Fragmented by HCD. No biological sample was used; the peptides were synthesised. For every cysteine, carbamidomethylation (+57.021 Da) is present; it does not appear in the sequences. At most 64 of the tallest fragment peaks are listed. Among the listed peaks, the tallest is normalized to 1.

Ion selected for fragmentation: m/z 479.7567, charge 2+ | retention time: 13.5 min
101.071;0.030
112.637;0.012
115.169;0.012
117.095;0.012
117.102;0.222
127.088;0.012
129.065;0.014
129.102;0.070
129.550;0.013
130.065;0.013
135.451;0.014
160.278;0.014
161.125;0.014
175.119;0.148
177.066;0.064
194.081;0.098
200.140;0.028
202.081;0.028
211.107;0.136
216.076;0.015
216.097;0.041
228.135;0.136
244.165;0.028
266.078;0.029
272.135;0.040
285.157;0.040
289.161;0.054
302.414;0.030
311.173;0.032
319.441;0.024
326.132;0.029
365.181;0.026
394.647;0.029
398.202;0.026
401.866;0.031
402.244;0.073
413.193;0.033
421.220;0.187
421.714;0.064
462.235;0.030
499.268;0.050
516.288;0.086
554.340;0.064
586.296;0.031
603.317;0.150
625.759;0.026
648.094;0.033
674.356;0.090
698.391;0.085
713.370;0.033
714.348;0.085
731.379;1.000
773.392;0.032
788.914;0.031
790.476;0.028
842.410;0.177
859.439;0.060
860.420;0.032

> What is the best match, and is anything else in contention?
  VQGASNLNR [very strong, 99%]

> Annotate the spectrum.
- 101.071: Imm-Q
- 129.065: GA internal
- 175.119: y1
- 200.140: a2
- 202.081: SN internal
- 211.107: b2-NH3
- 216.097: GAS internal
- 228.135: b2
- 272.135: y2-NH3
- 285.157: b3
- 289.161: y2
- 402.244: y3
- 421.220: y8-H2O²⁺
- 421.714: y8-NH3²⁺
- 499.268: y4-NH3
- 516.288: y4
- 586.296: y5-NH3
- 603.317: y5
- 674.356: y6
- 713.370: y7-H2O
- 714.348: y7-NH3
- 731.379: y7
- 842.410: y8-NH3
- 859.439: y8

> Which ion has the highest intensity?
m/z 731.379, ion y7, the last 7 residues (GASNLNR), charge 1+.

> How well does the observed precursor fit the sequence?
The calculated m/z equals 479.7569; accordingly, the error equals -0.4 ppm.

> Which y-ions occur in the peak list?
y1, y2, y3, y4, y5, y6, y7 and y8.

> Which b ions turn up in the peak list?
b2 and b3.